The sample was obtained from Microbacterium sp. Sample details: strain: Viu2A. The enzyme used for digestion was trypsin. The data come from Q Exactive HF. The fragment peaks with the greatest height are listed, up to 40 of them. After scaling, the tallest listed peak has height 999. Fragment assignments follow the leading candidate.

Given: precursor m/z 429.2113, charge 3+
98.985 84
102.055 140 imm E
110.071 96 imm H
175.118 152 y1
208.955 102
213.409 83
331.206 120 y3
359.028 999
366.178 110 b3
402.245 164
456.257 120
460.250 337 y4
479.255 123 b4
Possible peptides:
* VHEIM(+15.99)AEEGVR | 0.99
Mods: oxidation on M5; Formula: C53H88N16O19S; Calculated monoisotopic mass: 1284.6132 Da; Precursor error: -0.9 ppm; Explained intensity: 41%; Backbone bonds with an ion: 5 of 10; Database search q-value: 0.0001; Observed mass: 1284.612 Da